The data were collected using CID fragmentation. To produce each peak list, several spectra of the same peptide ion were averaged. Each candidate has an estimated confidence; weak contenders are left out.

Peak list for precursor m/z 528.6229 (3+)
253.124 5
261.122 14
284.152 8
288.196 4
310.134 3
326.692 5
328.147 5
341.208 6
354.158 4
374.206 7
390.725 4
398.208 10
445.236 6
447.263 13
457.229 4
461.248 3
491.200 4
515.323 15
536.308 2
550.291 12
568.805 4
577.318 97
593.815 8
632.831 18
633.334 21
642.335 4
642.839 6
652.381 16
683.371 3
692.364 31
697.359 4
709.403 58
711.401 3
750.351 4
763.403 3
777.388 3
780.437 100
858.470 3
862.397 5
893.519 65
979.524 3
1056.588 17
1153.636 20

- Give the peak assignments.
  288.196 y2 +LR, 515.323 y4 +NI, 652.381 y5 +H, 326.692 y5++, 709.403 y6 +G, 780.437 y7 +A, 390.725 y7++, 893.519 y8 +I, 447.263 y8++, 1056.588 y9 +Y, 1153.636 y10 +P, 577.318 y10++, 692.364 y12++ +TE, 763.403 y7-NH3, 568.805 y10-NH3++, 632.831 y11-H2O++, 633.334 y11-NH3++, 683.371 y12-H2O++, 284.152 b3-H2O, 261.122 internal PY, 310.134 internal TEP-H2O, 328.147 internal TEP, 341.208 internal NIL, 374.206 internal PYI, 445.236 internal PYIA, 491.200 internal TEPY

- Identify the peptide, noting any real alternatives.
  SLTEPYIAGHNILR (0.99)

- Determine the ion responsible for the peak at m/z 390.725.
  Peak at m/z 390.725, assigned y7++: the last 7 residues (AGHNILR), charge 2+.

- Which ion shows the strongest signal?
  mz=780.437; ion=y7; description=the last 7 residues (AGHNILR), charge 1+